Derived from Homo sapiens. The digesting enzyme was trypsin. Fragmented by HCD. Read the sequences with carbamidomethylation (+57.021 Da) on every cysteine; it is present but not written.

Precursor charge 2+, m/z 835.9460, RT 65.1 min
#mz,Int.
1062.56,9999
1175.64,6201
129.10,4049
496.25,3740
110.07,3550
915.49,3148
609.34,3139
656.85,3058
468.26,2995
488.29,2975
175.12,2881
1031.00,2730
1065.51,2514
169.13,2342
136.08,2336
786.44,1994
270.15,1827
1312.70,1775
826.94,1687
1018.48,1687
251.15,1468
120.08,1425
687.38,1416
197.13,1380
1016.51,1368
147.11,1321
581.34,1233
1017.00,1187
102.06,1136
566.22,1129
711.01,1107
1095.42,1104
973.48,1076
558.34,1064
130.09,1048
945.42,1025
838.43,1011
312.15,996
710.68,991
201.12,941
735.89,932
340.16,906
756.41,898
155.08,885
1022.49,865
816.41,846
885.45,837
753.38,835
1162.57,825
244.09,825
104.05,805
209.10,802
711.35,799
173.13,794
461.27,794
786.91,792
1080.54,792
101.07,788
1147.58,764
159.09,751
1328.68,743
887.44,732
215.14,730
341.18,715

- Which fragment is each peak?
  175.12 y1, 558.34 y5, 687.38 y6, 786.44 y7, 915.49 y8, 1062.56 y9, 1175.64 y10, 1312.70 y11, 656.85 y11(2+), 735.89 y13(2+), 201.12 b2, 496.25 b5, 609.34 b6, 756.41 b7, 885.45 b8, 270.15 b3-H2O, 341.18 b4-H2O, 173.13 a2, 468.26 a5, 581.34 a6, 826.94 precursor-H2O(2+), 209.10 internal AH, 251.15 internal HL, 101.07 immonium Q, 102.06 immonium E, 110.07 immonium H, 120.08 immonium F

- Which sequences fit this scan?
  VTSAHLFEVELQAAR 0.99
Likely also present: SGNSDVYENEIPGGQYTNLHFQAHSMGLGSK/4 at m/z 835.14, with 147.11 y1, 461.27 y5, 816.41 y8, 887.44 y9, 1095.42 b10, 1162.57 y11